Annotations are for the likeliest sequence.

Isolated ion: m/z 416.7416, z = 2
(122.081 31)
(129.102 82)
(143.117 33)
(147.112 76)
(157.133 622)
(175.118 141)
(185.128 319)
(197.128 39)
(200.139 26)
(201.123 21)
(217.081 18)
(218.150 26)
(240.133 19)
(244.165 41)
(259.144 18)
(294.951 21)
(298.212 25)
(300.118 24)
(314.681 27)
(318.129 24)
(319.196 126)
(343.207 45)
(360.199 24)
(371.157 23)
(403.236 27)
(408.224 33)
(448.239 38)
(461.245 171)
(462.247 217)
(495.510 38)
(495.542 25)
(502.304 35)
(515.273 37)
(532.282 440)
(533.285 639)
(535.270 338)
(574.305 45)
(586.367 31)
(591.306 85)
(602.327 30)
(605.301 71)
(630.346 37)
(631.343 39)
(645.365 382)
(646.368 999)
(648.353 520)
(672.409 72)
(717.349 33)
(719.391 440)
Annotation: 147.112 [y1] | 218.150 [y2] | 319.196 [y3] | 448.239 [y4] | 535.270 [y5] | 648.353 [y6] | 719.391 [y7] | 360.199 [y7²⁺] | 185.128 [b2] | 298.212 [b3] | 129.102 [y1-H2O] | 200.139 [y2-H2O] | 201.123 [y2-NH3] | 630.346 [y6-H2O] | 157.133 [a2] | 408.224 [parent-NH3²⁺] | 300.118 [SET-H2O internal] | 318.129 [SET internal]
Top candidate: IAISETAK [near certain]
Bonds covered: 7 of 7
Source protein: Aminoacyl-histidine dipeptidase (SS50377_15464, V6LIP5)
Position in protein: 420-427
Observed mass: 831.469 Da
Residues whose order the peaks leave open: none

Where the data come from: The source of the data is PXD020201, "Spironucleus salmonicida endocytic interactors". Material from Spironucleus salmonicida was analysed. Experimental condition: extract: native anti-HA co-immunoprecipitation eluate. Digestion protease: trypsin. Spectrometer: Orbitrap Fusion Lumos.